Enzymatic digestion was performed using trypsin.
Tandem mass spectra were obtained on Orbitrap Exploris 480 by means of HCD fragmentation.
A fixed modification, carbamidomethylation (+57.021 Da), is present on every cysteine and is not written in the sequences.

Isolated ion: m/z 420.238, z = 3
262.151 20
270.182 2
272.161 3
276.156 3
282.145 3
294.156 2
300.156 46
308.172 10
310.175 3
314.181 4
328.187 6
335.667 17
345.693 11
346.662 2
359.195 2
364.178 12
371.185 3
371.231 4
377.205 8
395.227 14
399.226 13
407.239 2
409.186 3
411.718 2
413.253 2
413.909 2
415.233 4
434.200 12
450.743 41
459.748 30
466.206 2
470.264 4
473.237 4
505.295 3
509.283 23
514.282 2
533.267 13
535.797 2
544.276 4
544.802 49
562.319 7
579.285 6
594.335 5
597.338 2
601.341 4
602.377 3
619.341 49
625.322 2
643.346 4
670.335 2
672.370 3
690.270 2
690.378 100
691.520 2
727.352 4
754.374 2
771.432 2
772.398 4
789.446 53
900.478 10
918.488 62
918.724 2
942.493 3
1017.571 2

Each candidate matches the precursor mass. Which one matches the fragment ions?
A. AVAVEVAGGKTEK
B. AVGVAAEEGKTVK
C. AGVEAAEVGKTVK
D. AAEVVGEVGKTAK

A. Matched ions (b and y): 16 for A, 3 for B, 2 for C and 5 for D.

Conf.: near certain
Fragment matches: 270.182 [int. VAV], 276.156 [y2], 282.145 [int. AVE-18], 300.156 [int. AVE], 310.175 [y6(2+)], 314.181 [int. AGGK], 328.187 [int. VEV], 345.693 [y7(2+)], 359.195 [y3-18], 377.205 [y3], 395.227 [y8(2+)], 399.226 [int. VAVE], 450.743 [y9-18(2+)], 459.748 [y9(2+)], 470.264 [b5], 505.295 [y4], 509.283 [y10(2+)], 535.797 [y11-18(2+)], 544.802 [y11(2+)], 562.319 [y5], 594.335 [y12(2+)], 619.341 [y6], 672.370 [y7-18], 690.378 [y7], 771.432 [y8-18], 789.446 [y8], 900.478 [y9-18], 918.488 [y9]